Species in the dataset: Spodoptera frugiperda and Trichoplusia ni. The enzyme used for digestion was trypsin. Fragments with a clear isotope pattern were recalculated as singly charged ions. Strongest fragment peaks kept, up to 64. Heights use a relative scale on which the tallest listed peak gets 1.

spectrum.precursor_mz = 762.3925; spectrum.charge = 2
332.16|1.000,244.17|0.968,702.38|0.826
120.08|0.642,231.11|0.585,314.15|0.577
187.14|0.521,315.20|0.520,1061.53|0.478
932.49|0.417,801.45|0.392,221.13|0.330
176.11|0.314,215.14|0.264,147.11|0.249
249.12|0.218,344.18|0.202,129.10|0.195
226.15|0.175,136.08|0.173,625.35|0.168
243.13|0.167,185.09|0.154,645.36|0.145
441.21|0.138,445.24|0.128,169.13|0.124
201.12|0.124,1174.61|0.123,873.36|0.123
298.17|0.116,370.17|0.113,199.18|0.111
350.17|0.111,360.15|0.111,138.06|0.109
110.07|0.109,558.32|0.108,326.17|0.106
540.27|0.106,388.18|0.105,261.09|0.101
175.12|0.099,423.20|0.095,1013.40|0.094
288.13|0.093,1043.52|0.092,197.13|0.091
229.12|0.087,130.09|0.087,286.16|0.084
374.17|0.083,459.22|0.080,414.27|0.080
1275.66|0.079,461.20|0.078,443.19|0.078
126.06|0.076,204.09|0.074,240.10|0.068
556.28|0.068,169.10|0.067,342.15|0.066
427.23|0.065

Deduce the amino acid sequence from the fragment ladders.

With a charge of 2+, the precursor at m/z 762.3925 amounts to 1522.770 Da as a neutral molecule.

y series, read from the C-terminus, starting from water plus a proton (19.018):
y1 147.11: +128.09 = K
y2 244.17: +97.06 = P
y3 315.20: +71.03 = A
y4 414.27: +99.07 = V
y6 558.32: +144.05 = a gap consistent with G + S
y7 645.36: +87.04 = S
y8 702.38: +57.02 = G
y9 801.45: +99.07 = V
y10 932.49: +131.04 = M
y11 1061.53: +129.04 = E
y12 1174.61: +113.08 = L/I
y13 1275.66: +101.05 = T
The last y ion falls 248.12 short of MH+, which corresponds to a gap consistent with F + T

Reading the b ions from the N-terminus, with a proton (1.007) as the start:
b2 249.12: +248.11 = a gap consistent with F + T
b3 350.17: +101.05 = T

These singly charged ions give only part of the sequence: <gap 248.11>TLEMVGS<gap 144.05>VAPK. I and L are not distinguished.

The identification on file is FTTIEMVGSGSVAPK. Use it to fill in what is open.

The gap of 248.11 is FT, calculated 248.116.
The gap of 144.05 is GS, calculated 144.053.
The peptide's calculated mass is 1522.770 Da.

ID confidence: high, 99%
Identified fragments:
120.08,immonium F
129.10,y1-H2O
130.09,y1-NH3
147.11,y1
169.10,AP internal
187.14,TI-CO internal
197.13,TI-H2O internal
215.14,TI internal
221.13,a2
226.15,y2-H2O
231.11,b2-H2O
243.13,IE internal
244.17,y2
249.12,b2
261.09,EM internal
298.17,y3-NH3
315.20,y3
326.17,TIE-H2O internal
332.16,b3-H2O
344.18,TIE internal
350.17,b3
374.17,IEM internal
414.27,y4
445.24,b4-H2O
558.32,y6
645.36,y7
702.38,y8
801.45,y9
932.49,y10
1043.52,y11-H2O
1061.53,y11
1174.61,y12
1275.66,y13